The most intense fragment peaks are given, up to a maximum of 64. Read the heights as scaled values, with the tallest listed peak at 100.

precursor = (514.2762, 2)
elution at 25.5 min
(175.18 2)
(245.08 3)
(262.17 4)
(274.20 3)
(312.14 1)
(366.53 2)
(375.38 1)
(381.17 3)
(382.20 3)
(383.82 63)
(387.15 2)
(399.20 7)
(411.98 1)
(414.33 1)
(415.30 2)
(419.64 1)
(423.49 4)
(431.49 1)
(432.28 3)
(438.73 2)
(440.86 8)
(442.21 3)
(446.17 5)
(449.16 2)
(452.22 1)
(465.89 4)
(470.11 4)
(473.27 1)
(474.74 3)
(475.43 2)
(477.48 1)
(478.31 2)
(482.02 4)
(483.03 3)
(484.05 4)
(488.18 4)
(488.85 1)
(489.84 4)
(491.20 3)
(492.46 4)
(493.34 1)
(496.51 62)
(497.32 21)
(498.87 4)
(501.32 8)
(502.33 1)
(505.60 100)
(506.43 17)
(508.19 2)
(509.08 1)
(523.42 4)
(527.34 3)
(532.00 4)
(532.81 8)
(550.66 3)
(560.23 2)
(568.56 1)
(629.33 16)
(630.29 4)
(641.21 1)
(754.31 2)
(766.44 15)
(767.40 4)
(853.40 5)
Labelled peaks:
y1 +R	175.18
y2 +V	274.20
y4 +NI	501.32
y5 +Q	629.33
y6 +H	766.44
y6++	383.82
y7++ +N	440.86
b2 +FN	262.17
b3 +H	399.20
b4 +Q	527.34
b6 +NI	754.31
b7 +V	853.40
b2-NH3	245.08
b3-H2O	381.17
precursor-H2O++	505.60
y4 13C	502.33
y5 13C	630.29
y6 13C	767.40
Shortlist:
  FNHQNIVR 99%
Mods: none | Chemical formula: C45H70N16O12 | Matched intensity: 54% | Source protein: ALK tyrosine kinase receptor (ALK, Q9UM73) | Residues: 1174-1181 | Organism: Homo sapiens | Order not shown by the fragments: N5-I6

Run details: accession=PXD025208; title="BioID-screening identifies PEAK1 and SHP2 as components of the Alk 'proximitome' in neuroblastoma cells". Organism: Homo sapiens. Conditions of this sample: strain: neuroblastoma cell line expressing inducible ALK-BirA*; material: cells; extract: streptavidin pull-down of biotinylated proteins. Digestion of the proteins employed trypsin. The mass spectrometer used was Orbitrap Fusion Lumos, with CID as the fragmentation method. Fragment masses are of low resolution, good to about 0.5 m/z.